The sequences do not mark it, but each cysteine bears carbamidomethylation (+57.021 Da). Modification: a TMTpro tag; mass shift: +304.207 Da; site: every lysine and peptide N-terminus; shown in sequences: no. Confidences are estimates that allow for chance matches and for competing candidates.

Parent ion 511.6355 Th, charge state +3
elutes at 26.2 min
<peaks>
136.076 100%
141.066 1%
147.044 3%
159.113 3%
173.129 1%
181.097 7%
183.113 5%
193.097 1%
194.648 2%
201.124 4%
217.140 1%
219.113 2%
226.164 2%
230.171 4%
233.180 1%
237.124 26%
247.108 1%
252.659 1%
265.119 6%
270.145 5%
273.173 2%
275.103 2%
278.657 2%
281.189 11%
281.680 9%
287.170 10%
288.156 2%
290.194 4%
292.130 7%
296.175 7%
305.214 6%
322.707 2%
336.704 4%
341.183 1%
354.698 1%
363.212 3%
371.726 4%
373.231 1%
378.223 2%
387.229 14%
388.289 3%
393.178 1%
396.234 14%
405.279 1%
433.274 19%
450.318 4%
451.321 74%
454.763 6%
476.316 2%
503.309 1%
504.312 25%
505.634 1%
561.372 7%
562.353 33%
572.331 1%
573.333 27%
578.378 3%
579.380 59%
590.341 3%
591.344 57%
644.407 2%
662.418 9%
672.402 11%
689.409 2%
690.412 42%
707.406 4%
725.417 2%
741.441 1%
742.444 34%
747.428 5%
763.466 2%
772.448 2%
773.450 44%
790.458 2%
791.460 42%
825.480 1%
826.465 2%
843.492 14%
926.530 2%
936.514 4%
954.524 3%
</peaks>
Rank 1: QASVTYQK (confidence 99%)
Chemical formula: C56[13C]14H115N13[15N]4O20
Bond coverage: 7 of 7
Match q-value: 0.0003
Protein match: Syndecan-3 (Sdc3, Q64519)
Organism: Mus musculus
Fragment assignments: 136.076 imm(Y); 173.129 internal-VT-CO; 183.113 internal-VT-H2O; 201.124 internal-VT; 226.164 y1++; 237.124 internal-TY-CO; 247.108 internal-TY-H2O; 265.119 internal-TY; 270.145 internal-SVT-H2O; 281.680 y2-NH3++; 288.156 internal-SVT; 290.194 y2++; 292.130 internal-YQ; 305.214 intact tag; 363.212 y3-NH3++; 371.726 y3++; 393.178 internal-TYQ; 405.279 a1+; 433.274 b1+; 451.321 y1+; 476.316 a2+; 504.312 b2+; 505.634 parent-H2O+++; 561.372 y2-H2O+; 562.353 y2-NH3+; 573.333 b3-H2O+; 579.380 y2+; 591.344 b3+; 662.418 a4+; 672.402 b4-H2O+; 690.412 b4+; 725.417 y3-NH3+; 742.444 y3+; 763.466 a5+; 773.450 b5-H2O+; 791.460 b5+; 825.480 y4-H2O+; 826.465 y4-NH3+; 843.492 y4+; 926.530 a6+; 936.514 b6-H2O+; 954.524 b6+

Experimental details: This sample is of Mus musculus origin. Proteolysis was carried out with trypsin. The fragmentation method was HCD.